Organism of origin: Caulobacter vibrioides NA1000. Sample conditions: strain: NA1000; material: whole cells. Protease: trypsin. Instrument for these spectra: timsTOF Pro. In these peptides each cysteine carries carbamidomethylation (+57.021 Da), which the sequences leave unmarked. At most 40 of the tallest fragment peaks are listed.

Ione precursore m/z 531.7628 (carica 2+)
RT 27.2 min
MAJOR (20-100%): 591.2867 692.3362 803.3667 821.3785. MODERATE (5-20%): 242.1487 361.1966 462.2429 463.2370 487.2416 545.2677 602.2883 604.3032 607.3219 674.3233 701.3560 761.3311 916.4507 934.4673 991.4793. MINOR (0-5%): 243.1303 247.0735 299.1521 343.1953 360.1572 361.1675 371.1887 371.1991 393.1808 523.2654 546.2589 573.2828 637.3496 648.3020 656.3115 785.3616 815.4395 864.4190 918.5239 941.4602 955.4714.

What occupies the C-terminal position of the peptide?
It is arginine (R).

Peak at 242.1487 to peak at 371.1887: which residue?
Observed 129.0400, residue mass 129.0426, matched to glutamate (E).

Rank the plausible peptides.
AGLETETWR, 99%

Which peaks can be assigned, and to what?
- 242.1487: b3+
- 343.1953: a4+
- 361.1966: y2+
- 371.1887: b4+
- 462.2429: y3+
- 487.2416: y8-H2O++
- 573.2828: y4-H2O+
- 591.2867: y4+
- 674.3233: y5-H2O+
- 692.3362: y5+
- 803.3667: y6-H2O+
- 821.3785: y6+
- 916.4507: y7-H2O+
- 934.4673: y7+
- 991.4793: y8+